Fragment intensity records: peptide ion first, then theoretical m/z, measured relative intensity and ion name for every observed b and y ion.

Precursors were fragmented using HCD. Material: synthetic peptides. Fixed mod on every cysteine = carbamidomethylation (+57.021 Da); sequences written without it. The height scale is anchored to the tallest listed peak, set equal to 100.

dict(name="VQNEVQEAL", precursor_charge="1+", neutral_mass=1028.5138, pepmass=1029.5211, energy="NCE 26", mz_array=np.array([132.102, 203.139, 228.134, 332.182, 342.177, 460.240, 471.220, 559.309, 570.288, 688.351, 698.347, 802.394, 827.389, 898.427]), intensity_array=np.array([1, 4, 26, 4, 11, 30, 100, 9, 67, 2, 34, 9, 63, 57]), annotation=["y1", "y2", "b2", "y3", "b3", "y4", "b4", "y5", "b5", "y6", "b6", "y7", "b7", "b8"])

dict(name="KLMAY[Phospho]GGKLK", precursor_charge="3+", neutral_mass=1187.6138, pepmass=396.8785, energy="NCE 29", mz_array=np.array([147.113, 223.160, 242.186, 251.671, 260.197, 373.186, 388.292, 408.704, 444.264, 474.225, 502.335, 521.761, 530.767, 744.315, 745.364, 801.336, 816.402, 929.431, 947.442]), intensity_array=np.array([34, 7, 16, 15, 27, 25, 6, 30, 37, 37, 75, 3, 13, 3, 60, 13, 100, 6, 22]), annotation=["y1", "y4^2+", "b2", "y5^2+", "y2", "y6^2+", "y3", "y7^2+", "b4", "y8^2+", "y5", "b9^2+", "y9^2+", "b6", "y6", "b7", "y7", "b8", "y8"])

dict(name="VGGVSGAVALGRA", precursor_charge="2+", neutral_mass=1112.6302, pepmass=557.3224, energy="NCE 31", mz_array=np.array([157.097, 214.119, 303.178, 313.187, 400.219, 401.233, 416.262, 450.767, 457.241, 487.299, 528.278, 586.367, 627.346, 657.404, 698.383, 714.426, 801.458, 900.526, 957.548, 1014.569]), intensity_array=np.array([11, 34, 12, 12, 4, 2, 11, 1, 1, 28, 5, 23, 3, 12, 1, 44, 100, 3, 9, 15]), annotation=["b2", "b3", "y3", "b4", "b5", "y9^2+", "y4", "y10^2+", "b6", "y5", "b7", "y6", "b8", "y7", "b9", "y8", "y9", "y10", "y11", "y12"])

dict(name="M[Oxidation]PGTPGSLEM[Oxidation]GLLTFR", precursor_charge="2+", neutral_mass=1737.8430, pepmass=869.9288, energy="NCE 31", mz_array=np.array([175.119, 245.095, 302.117, 322.187, 403.165, 423.235, 536.319, 649.403, 668.850, 706.425, 719.374, 796.411, 853.460, 982.503, 1095.587, 1182.619, 1239.640, 1336.693, 1437.741, 1494.762, 1591.815]), intensity_array=np.array([6, 29, 8, 5, 34, 11, 8, 1, 59, 12, 7, 9, 11, 13, 8, 7, 13, 100, 6, 8, 3]), annotation=["y1", "b2", "b3", "y2", "b4", "y3", "y4", "y5", "y12^2+", "y6", "y13^2+", "y15^2+", "y7", "y8", "y9", "y10", "y11", "y12", "y13", "y14", "y15"])

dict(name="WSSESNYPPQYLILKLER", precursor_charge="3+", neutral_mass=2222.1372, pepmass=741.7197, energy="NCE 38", mz_array=np.array([175.119, 274.119, 304.162, 386.258, 417.246, 524.332, 545.341, 588.361, 636.887, 658.425, 685.414, 771.509, 854.332, 884.593, 1047.656, 1175.715, 1272.767, 1369.820, 1532.884]), intensity_array=np.array([25, 13, 5, 2, 15, 3, 27, 5, 37, 38, 100, 36, 3, 29, 33, 13, 50, 45, 2]), annotation=["y1", "b2", "y2", "y6^2+", "y3", "y8^2+", "y4", "y9^2+", "y10^2+", "y5", "y11^2+", "y6", "b7", "y7", "y8", "y9", "y10", "y11", "y12"])

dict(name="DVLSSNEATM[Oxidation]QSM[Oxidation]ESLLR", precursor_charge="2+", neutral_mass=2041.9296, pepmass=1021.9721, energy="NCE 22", mz_array=np.array([175.119, 215.103, 288.203, 328.187, 401.287, 415.219, 488.319, 502.251, 616.294, 617.362, 649.808, 714.329, 745.336, 764.397, 771.350, 814.866, 816.373, 851.429, 858.382, 914.924, 917.421, 964.459, 979.488, 1064.456, 1126.523, 1192.515, 1227.571, 1279.547, 1298.608, 1426.583, 1427.651, 1541.693, 1555.625, 1628.725, 1642.657, 1715.757, 1755.741, 1868.825]), intensity_array=np.array([63, 33, 43, 37, 28, 30, 43, 5, 12, 28, 2, 3, 57, 23, 12, 30, 35, 70, 100, 78, 20, 3, 58, 13, 48, 18, 80, 7, 72, 3, 27, 20, 8, 17, 5, 12, 5, 10]), annotation=["y1", "b2", "y2", "b3", "y3", "b4", "y4", "b5", "b6", "y5", "y11^2+", "y12^2+", "b7", "y6", "y13^2+", "y14^2+", "b8", "y7", "y15^2+", "y16^2+", "b9", "y17^2+", "y8", "b10", "y9", "b11", "y10", "b12", "y11", "b13", "y12", "y13", "b14", "y14", "b15", "y15", "b16", "b17"])

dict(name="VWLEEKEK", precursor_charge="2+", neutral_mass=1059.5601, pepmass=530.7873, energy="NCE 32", mz_array=np.array([147.113, 276.155, 286.155, 388.213, 399.239, 404.250, 481.253, 533.293, 662.336, 775.420, 914.462, 961.499]), intensity_array=np.array([4, 4, 48, 3, 3, 10, 24, 14, 30, 100, 1, 20]), annotation=["y1", "y2", "b2", "y6^2+", "b3", "y3", "y7^2+", "y4", "y5", "y6", "b7", "y7"])

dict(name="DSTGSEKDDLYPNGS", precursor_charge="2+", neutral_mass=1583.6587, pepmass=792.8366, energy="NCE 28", mz_array=np.array([163.071, 277.114, 361.135, 374.167, 537.230, 577.210, 705.305, 740.315, 820.332, 935.359, 1008.463, 1048.443, 1211.506, 1281.559]), intensity_array=np.array([2, 5, 1, 100, 13, 2, 4, 2, 3, 6, 2, 16, 50, 2]), annotation=["y2", "y3", "b4", "y4", "y5", "b6", "b7", "b14^2+", "b8", "b9", "y9", "b10", "b11", "y12"])

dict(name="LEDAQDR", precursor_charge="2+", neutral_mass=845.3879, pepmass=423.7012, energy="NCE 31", mz_array=np.array([175.119, 243.134, 290.146, 358.161, 418.204, 489.242, 604.269, 733.311]), intensity_array=np.array([15, 17, 3, 4, 6, 29, 100, 44]), annotation=["y1", "b2", "y2", "b3", "y3", "y4", "y5", "y6"])

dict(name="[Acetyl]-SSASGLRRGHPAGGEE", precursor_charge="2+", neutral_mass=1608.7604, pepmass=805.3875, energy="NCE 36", mz_array=np.array([148.060, 217.082, 277.103, 288.119, 334.124, 375.151, 391.146, 432.173, 457.744, 462.183, 526.273, 533.263, 545.257, 559.236, 574.800, 589.805, 610.318, 618.316, 638.829, 661.832, 667.340, 696.295, 697.350, 701.358, 731.861, 740.866, 753.316, 857.459, 909.417, 914.480, 1051.539]), intensity_array=np.array([3, 3, 2, 10, 2, 3, 6, 3, 2, 6, 13, 2, 2, 74, 4, 3, 7, 5, 5, 4, 6, 6, 5, 9, 35, 100, 7, 5, 7, 4, 3]), annotation=["y1", "b2", "y2", "b3", "y3", "b4", "y4", "b5", "b9^2+", "y5", "b10^2+", "y10^2+", "b6", "y6", "b11^2+", "y11^2+", "b12^2+", "y12^2+", "b13^2+", "y13^2+", "b14^2+", "y7", "y14^2+", "b7", "b15^2+", "y15^2+", "y8", "b8", "y9", "b9", "b10"])

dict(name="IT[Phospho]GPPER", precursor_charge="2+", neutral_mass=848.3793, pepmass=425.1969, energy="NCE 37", mz_array=np.array([175.119, 249.637, 295.105, 304.162, 401.214, 498.267, 555.289]), intensity_array=np.array([52, 52, 2, 6, 73, 52, 100]), annotation=["y1", "y4^2+", "b2", "y2", "y3", "y4", "y5"])